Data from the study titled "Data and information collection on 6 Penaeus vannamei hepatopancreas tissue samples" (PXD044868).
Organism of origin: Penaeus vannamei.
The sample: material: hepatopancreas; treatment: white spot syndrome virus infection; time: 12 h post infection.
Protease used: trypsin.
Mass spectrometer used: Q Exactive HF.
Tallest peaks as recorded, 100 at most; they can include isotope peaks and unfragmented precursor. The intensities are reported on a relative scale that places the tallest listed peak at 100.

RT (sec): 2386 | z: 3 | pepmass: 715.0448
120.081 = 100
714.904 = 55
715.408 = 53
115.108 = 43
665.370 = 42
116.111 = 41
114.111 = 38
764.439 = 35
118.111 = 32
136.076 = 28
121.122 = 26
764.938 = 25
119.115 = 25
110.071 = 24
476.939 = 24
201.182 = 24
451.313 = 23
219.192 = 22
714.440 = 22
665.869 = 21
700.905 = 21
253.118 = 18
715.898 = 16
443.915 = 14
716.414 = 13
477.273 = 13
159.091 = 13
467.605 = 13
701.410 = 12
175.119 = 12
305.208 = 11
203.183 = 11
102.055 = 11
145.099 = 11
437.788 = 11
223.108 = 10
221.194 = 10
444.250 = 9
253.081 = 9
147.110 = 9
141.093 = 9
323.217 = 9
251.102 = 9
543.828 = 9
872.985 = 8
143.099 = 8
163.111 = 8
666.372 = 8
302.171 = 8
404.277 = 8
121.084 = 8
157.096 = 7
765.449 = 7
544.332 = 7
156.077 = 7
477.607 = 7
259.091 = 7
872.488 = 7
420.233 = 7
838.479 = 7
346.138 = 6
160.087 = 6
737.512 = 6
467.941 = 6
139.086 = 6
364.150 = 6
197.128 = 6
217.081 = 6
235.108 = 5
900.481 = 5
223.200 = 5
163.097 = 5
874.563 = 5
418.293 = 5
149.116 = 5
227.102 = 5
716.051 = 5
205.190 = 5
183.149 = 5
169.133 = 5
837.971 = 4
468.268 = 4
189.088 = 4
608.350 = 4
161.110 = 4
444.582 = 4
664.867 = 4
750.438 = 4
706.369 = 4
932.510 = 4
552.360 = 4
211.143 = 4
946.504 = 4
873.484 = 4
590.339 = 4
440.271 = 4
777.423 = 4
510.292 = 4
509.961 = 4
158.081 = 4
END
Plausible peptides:
* [+304.2054]-K[+304.2054]HPDENVVFSEFS 99%
Molecular formula: C83[13C]14H147N23[15N]2O29; Intensity explained: 37%; Source protein: HMGBb (E5KWG7); Taxon: Penaeus vannamei; Neutral mass: 2142.113 Da; Cleavage: one end was not made by the enzyme; Stretches of unproven order: P3-D4, S10-E11, F12-S13
Marked peaks: 102.055 E immonium; 110.071 H immonium; 114.111 reporter ion; 115.108 reporter ion; 116.111 reporter ion; 118.111 reporter ion; 119.115 reporter ion; 121.122 reporter ion; 235.108 y2-H2O; 253.118 y2; 364.150 y3-H2O; 437.788 b2(2+); 543.828 b4(2+); 544.332 b4(2+)+i; 608.350 b5(2+); 665.370 b6(2+); 665.869 b6(2+)+i; 666.372 b6(2+)+2i; 737.512 b1; 764.439 b8(2+); 764.938 b8(2+)+i; 837.971 b9(2+); 838.479 b9(2+)+i; 872.488 b10-H2O(2+); 872.985 b10-H2O(2+)+i; 873.484 b10-H2O(2+)+2i; 874.563 b2